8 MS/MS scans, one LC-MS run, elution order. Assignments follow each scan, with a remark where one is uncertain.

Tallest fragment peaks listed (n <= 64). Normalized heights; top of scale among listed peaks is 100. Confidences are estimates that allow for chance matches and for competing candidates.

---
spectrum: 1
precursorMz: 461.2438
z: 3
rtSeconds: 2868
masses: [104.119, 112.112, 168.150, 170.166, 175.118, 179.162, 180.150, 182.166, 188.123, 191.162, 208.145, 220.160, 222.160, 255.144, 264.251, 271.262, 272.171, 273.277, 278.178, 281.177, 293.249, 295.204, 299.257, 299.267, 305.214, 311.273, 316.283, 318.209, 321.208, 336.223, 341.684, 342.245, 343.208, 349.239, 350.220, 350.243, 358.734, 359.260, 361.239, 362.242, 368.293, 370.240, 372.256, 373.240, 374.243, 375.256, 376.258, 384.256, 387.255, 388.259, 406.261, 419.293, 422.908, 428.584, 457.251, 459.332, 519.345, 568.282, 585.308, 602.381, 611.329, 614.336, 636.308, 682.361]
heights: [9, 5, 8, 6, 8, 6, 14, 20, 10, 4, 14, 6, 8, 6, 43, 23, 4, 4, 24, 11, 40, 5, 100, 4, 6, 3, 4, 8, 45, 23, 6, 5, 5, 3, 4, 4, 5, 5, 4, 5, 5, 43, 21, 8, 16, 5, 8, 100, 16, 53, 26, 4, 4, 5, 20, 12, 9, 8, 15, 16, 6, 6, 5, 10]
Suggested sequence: [TMTpro]-TIT[Phospho]PQNAPR
Assignment confidence: 90%
Other possibilities: none in contention
Error: +0.6 ppm | Precursor neutral mass: 1380.710 Da
Interpreted peaks: y_1 at 175.118, y_2-17 at 255.144, y_2 at 272.171, intact tag at 305.214, y_6^2 at 341.684, y_3 at 343.208, b_1 at 406.261, precursor-98^3 at 428.584, y_4 at 457.251, b_2 at 519.345, y_5-17 at 568.282, y_5 at 585.308, b_3-98 at 602.381, y_6 at 682.361

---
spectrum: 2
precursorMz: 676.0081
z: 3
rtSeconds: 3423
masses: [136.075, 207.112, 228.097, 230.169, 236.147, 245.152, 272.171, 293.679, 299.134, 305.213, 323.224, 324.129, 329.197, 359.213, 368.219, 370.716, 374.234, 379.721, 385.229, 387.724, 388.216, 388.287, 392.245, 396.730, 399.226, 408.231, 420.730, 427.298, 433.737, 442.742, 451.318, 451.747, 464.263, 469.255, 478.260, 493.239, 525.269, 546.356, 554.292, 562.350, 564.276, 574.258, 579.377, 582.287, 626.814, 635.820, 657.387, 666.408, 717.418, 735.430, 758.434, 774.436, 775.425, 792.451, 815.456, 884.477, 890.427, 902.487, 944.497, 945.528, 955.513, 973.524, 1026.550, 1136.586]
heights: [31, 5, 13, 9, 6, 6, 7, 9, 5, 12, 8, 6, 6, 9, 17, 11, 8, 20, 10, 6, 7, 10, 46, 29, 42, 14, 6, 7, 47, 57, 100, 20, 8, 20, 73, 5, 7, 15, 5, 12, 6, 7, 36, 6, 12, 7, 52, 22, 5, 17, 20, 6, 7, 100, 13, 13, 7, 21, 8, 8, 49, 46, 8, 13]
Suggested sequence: [TMTpro]-SPPATGSAYGS[Phospho]SQK[TMTpro]
Assignment confidence: 95%
Other possibilities: none in contention
Error: -2.0 ppm | Precursor neutral mass: 2025.002 Da
Interpreted peaks: Y immonium at 136.075, intact tag at 305.213, y_4-98^2 at 368.219, b_1 at 392.245, y_5-98^2 at 396.730, y_1 at 451.318, y_6-98^2 at 478.260, y_2-17 at 562.350, y_2 at 579.377, b_4 at 657.387, y_3 at 666.408, y_4-98 at 735.430, b_5 at 758.434, y_5-98 at 792.451, b_6 at 815.456, b_7-18 at 884.477, y_5 at 890.427, b_7 at 902.487, a_8 at 945.528, b_8-18 at 955.513, b_8 at 973.524, y_7-98 at 1026.550, b_9 at 1136.586

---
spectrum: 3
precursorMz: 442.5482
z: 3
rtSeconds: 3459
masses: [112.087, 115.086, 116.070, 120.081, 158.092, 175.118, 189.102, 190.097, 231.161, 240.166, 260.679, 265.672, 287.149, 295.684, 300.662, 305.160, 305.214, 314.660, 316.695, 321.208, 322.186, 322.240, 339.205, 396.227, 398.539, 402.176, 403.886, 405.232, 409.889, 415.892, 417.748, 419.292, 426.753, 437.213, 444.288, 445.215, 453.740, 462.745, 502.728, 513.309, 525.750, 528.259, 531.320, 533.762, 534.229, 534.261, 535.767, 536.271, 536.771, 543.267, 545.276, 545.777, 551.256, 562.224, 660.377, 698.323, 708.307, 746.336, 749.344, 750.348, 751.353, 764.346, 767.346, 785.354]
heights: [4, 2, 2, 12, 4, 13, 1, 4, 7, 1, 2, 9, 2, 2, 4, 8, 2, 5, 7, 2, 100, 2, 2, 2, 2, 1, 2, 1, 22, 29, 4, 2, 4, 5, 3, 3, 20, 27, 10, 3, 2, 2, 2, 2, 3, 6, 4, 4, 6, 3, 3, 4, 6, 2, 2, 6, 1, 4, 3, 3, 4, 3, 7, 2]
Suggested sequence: [TMTpro]-RS[Phospho]FNDFR
Assignment confidence: 99%
Other possibilities: none in contention
Error: -1.7 ppm | Precursor neutral mass: 1324.623 Da
Interpreted peaks: R-17 immonium at 112.087, F immonium at 120.081, y_1-17 at 158.092, y_1 at 175.118, b_1^2 at 231.161, b_2-98^2 at 265.672, y_2-17 at 305.160, intact tag at 305.214, b_2^2 at 314.660, y_2 at 322.186, b_3-98^2 at 339.205, b_4-98^2 at 396.227, precursor-98^3 at 409.889, y_3 at 437.213, b_4^2 at 445.215, b_5-98^2 at 453.740, b_5^2 at 502.728, y_4-17 at 534.229, y_4 at 551.256, y_5 at 698.323, y_6-98 at 767.346

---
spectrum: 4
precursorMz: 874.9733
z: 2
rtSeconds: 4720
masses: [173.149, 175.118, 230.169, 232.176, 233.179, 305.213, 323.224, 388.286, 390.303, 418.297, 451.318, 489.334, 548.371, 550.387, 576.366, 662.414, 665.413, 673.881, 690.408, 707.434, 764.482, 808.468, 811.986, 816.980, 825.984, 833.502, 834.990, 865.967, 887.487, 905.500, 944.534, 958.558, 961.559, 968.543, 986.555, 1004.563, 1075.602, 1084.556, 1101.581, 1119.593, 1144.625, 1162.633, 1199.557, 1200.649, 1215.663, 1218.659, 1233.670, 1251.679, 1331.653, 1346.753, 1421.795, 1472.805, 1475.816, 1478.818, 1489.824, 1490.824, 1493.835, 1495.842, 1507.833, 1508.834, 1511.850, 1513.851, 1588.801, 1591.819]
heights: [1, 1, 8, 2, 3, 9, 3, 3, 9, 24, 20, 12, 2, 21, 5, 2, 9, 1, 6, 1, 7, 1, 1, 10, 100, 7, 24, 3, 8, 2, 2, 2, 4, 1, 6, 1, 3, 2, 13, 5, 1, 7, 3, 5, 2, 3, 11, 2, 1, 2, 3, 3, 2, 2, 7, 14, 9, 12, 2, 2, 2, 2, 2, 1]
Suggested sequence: [TMTpro]-IASNQS[Phospho]VDVK[TMTpro]
Assignment confidence: 99%
Other possibilities: none in contention
Error: -2.6 ppm | Precursor neutral mass: 1747.932 Da
Interpreted peaks: intact tag at 305.213, a_1 at 390.303, b_1 at 418.297, y_1 at 451.318, b_2 at 489.334, a_3 at 548.371, y_2 at 550.387, b_3 at 576.366, a_4 at 662.414, y_3 at 665.413, b_4 at 690.408, y_4 at 764.482, precursor-98^2 at 825.984, y_5-98 at 833.502, precursor-18^2 at 865.967, b_6-98 at 887.487, y_6-98 at 961.559, b_7-98 at 986.555, y_7-98 at 1075.602, b_8-98 at 1101.581, y_8-98 at 1162.633, b_8 at 1199.557, b_9-98 at 1200.649, y_9-98 at 1233.670, y_9 at 1331.653

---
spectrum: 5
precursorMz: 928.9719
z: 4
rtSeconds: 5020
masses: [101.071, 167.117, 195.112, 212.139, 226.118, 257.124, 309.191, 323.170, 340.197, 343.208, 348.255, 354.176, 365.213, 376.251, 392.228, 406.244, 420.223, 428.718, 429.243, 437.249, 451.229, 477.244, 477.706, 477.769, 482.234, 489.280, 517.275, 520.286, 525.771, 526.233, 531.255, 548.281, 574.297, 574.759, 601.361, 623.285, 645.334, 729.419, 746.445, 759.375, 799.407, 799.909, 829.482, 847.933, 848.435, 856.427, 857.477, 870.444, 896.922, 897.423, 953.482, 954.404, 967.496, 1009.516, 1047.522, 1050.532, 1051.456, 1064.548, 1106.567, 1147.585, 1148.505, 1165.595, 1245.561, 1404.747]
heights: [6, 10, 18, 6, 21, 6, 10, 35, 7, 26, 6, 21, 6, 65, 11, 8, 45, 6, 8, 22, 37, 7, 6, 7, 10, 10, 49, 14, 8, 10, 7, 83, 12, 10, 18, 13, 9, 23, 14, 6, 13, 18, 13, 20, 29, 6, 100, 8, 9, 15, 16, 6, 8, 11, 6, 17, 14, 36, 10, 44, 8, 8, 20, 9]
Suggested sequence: [TMTpro]-APQQQPPPQQPPPPQPPPQQPPPPPSYS[Phospho]PAR
Assignment confidence: 75%
Other possibilities: [TMTpro]-APQQQPPPQQPPPPQPPPQQPPPPPS[Phospho]YSPAR - 15%
Precursor neutral mass: 3711.858 Da
Interpreted peaks (top candidate): Q immonium at 101.071, internal PP-28 at 167.117, internal PP at 195.112, internal PQ at 226.118, internal QQ at 257.124, internal QPP at 323.170, y_3 at 343.208, a_1 at 348.255, internal PQQ at 354.176, b_1 at 376.251, internal QPPP at 420.223, y_8-98^2 at 428.718, internal QQPP at 451.229, y_9-98^2 at 477.244, y_8^2 at 477.706, internal PQQQ at 482.234, internal PPPPQ at 517.275, y_10-98^2 at 525.771, y_9^2 at 526.233, internal PPPQQ at 548.281, y_11-98^2 at 574.297, y_10^2 at 574.759, b_3 at 601.361, y_11^2 at 623.285, internal PPPQQP at 645.334, b_4 at 729.419, y_7-98 at 759.375, y_15-98^2 at 799.407, y_15-98^2 iso1 at 799.909, a_5 at 829.482, y_16-98^2 at 847.933, y_16-98^2 iso1 at 848.435, y_8-98 at 856.427, b_5 at 857.477, y_16^2 at 896.922, y_16^2 iso1 at 897.423, y_9-98 at 953.482, y_8 at 954.404, y_10-98 at 1050.532, y_9 at 1051.456, y_11-98 at 1147.585, y_10 at 1148.505, y_11 at 1245.561, b_10 at 1404.747

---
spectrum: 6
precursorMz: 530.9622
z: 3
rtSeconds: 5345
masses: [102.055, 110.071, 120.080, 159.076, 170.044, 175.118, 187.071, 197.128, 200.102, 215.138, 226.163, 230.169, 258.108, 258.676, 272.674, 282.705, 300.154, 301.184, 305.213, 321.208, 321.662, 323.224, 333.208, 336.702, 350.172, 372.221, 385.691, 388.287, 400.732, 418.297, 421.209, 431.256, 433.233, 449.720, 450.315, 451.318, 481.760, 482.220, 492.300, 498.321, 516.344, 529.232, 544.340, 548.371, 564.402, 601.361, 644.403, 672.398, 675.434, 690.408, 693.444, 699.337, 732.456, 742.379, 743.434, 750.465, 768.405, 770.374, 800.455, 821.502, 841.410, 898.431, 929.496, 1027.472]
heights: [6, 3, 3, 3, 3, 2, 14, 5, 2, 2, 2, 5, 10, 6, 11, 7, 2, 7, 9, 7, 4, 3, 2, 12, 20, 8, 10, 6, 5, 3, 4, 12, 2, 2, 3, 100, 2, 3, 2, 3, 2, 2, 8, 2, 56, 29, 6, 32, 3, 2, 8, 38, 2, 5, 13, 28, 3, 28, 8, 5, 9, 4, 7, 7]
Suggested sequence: [TMTpro]-GS[Phospho]LGAAGELK[TMTpro]
Assignment confidence: 98%
Other possibilities: none in contention
Error: -1.7 ppm | Precursor neutral mass: 1589.865 Da
Interpreted peaks: E immonium at 102.055, internal GE-28 at 159.076, internal GE at 187.071, internal GAA at 200.102, y_1^2 at 226.163, internal AGE at 258.108, y_2^2 at 282.705, internal GEL at 300.154, intact tag at 305.213, b_2-98 at 431.256, y_1 at 451.318, b_2 at 529.232, b_3-98 at 544.340, y_2 at 564.402, b_4-98 at 601.361, b_5-98 at 672.398, y_3-18 at 675.434, y_3 at 693.444, b_4 at 699.337, y_4-18 at 732.456, a_5 at 742.379, b_6-98 at 743.434, y_4 at 750.465, b_5 at 770.374, b_7-98 at 800.455, y_5 at 821.502, b_6 at 841.410, b_7 at 898.431, b_8-98 at 929.496, b_8 at 1027.472

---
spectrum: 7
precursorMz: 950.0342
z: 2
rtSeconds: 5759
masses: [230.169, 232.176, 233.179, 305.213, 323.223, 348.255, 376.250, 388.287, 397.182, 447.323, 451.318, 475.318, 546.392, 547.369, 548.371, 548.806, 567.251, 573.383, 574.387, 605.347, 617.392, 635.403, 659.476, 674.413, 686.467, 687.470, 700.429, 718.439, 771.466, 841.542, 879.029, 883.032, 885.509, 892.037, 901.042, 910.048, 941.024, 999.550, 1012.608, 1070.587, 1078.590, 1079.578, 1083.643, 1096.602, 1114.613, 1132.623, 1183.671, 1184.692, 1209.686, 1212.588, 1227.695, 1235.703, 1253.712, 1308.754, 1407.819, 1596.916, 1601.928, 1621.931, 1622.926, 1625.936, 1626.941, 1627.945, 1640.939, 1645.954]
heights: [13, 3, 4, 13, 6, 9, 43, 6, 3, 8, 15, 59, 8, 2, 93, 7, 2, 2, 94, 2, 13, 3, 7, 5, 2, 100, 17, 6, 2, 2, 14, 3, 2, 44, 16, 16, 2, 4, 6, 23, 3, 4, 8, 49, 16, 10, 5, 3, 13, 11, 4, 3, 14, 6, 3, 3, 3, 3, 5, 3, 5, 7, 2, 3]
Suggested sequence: [TMTpro]-AVVLPGGNATS[Phospho]PK[TMTpro]
Assignment confidence: 95%
Other possibilities: none in contention
Error: +0.8 ppm | Precursor neutral mass: 1898.054 Da
Interpreted peaks: intact tag at 305.213, a_1 at 348.255, b_1 at 376.250, internal PGGNA at 397.182, a_2 at 447.323, y_1 at 451.318, b_2 at 475.318, a_3 at 546.392, y_2 at 548.371, b_3 at 574.387, y_3-98 at 617.392, a_4 at 659.476, b_4 at 687.470, y_4-98 at 718.439, b_6 at 841.542, precursor-98^2 at 901.042, precursor-18^2 at 941.024, b_8 at 1012.608, b_9 at 1083.643, y_9-98 at 1114.613, b_10 at 1184.692, y_9 at 1212.588, y_10-98 at 1227.695, b_11-98 at 1253.712

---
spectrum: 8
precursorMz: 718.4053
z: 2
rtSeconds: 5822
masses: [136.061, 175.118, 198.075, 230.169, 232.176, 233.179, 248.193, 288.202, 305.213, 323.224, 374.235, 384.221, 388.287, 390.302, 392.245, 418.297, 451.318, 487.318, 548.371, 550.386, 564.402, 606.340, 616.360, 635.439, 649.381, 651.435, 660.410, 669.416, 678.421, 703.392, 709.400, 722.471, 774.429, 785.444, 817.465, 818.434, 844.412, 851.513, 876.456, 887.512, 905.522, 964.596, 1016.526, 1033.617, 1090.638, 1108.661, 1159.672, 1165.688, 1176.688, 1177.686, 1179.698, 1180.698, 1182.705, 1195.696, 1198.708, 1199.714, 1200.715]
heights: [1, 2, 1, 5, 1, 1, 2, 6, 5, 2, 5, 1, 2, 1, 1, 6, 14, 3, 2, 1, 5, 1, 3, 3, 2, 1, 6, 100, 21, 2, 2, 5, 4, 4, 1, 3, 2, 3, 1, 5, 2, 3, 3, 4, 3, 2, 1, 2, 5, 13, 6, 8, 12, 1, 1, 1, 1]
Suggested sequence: [TMTpro]-S[Phospho]LESALK[TMTpro]
Assignment confidence: 98%
Other possibilities: none in contention
Error: -1.4 ppm | Precursor neutral mass: 1434.796 Da
Interpreted peaks: intact tag at 305.213, y_1 at 451.318, b_2-98 at 487.318, y_2 at 564.402, b_3-98 at 616.360, y_3 at 635.439, precursor-98^2 at 669.416, b_4-98 at 703.392, precursor-18^2 at 709.400, y_4 at 722.471, b_5-98 at 774.429, y_5 at 851.513, b_6-98 at 887.512, y_6 at 964.596

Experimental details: Sample conditions: fraction: 1. Proteins were digested with trypsin. Peptides were fragmented with HCD.